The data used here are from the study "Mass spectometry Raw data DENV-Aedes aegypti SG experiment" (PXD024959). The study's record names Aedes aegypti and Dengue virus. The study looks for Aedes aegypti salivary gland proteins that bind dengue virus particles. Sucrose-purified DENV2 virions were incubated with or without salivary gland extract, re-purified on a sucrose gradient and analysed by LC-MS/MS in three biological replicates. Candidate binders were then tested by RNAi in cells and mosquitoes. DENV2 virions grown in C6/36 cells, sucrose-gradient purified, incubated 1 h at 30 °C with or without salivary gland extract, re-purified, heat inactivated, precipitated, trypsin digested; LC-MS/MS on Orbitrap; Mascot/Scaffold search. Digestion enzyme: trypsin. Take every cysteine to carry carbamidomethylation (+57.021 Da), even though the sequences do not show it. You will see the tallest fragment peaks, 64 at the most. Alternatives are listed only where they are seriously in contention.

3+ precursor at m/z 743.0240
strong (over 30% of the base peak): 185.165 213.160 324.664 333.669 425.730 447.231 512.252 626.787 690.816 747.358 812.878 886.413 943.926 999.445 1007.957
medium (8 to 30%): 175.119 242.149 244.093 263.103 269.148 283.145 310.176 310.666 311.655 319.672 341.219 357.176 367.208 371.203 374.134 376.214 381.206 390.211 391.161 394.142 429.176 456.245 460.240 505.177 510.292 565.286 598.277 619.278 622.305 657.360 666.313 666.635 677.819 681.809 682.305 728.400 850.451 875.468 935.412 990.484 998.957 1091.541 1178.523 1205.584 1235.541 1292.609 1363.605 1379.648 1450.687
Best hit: VIQDFMIQGGDFTRGDGTGGR, probability 99%
Modified residues: none
Molecular formula: C94H147N29O32S
Calculated monoisotopic mass: 2226.0488 Da
Mass error: +0.6 ppm
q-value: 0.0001
From protein: Peptidyl-prolyl cis-trans isomerase (AaeL_AAEL013279, Q16JN0)
Position in protein: 76-96
Precursor neutral mass: 2226.050 Da
Fragment annotation: y1 at 175.119, a2 at 185.165, b2 at 213.160, internal IQ at 242.149, internal QD at 244.093, internal DF at 263.103, b3 at 341.219, internal IQD at 357.176, y4 at 390.211, internal QDF at 391.161, internal DFM at 394.142, y5 at 447.231, b4 at 456.245, y10++ at 512.252, y12++ at 598.277, y7 at 619.278, y13++ at 626.787, y14-H2O++ at 681.809, y14-NH3++ at 682.305, y14++ at 690.816, y15++ at 747.358, y16++ at 812.878, y17++ at 886.413, y18-NH3++ at 935.412, y18++ at 943.926, y19-H2O++ at 998.957, y19-NH3++ at 999.445, y19++ at 1007.957, y12-NH3 at 1178.523, y13-NH3 at 1235.541, y14-NH3 at 1363.605